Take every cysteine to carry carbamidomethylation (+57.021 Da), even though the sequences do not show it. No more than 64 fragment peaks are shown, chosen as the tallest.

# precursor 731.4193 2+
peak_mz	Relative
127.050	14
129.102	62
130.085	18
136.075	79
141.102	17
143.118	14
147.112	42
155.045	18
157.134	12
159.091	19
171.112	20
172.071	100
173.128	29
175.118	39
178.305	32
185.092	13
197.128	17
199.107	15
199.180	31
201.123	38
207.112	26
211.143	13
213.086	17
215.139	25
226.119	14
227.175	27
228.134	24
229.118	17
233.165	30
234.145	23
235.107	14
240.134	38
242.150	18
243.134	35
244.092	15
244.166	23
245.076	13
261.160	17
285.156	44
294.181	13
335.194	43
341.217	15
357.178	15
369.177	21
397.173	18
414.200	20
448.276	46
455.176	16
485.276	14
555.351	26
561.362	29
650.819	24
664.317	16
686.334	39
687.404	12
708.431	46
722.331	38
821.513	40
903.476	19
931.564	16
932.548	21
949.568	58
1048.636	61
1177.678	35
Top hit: GNLEVQLFILTSK
How sure: 0.99
PTMs: none; Formula: C67H112N16O20; Mass error: +0.1 ppm; Bond coverage: 11 of 12; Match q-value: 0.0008
Annotation: 129.102 is y1-H2O; 130.085 is y1-NH3; 147.112 is y1; 155.045 is b2-NH3; 172.071 is b2; 234.145 is y2; 285.156 is b3; 335.194 is y3; 341.217 is internal VQL; 357.178 is internal NLE; 397.173 is b4-NH3; 414.200 is b4; 448.276 is y4; 561.362 is y5; 708.431 is y6; 821.513 is y7; 931.564 is y8-H2O; 932.548 is y8-NH3; 949.568 is y8; 1048.636 is y9; 1177.678 is y10

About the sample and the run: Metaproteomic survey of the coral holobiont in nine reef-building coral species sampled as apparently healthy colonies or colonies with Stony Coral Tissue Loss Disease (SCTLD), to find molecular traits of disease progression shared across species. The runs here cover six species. Digestion of the proteins employed trypsin. MS/MS acquired on Orbitrap Fusion Lumos.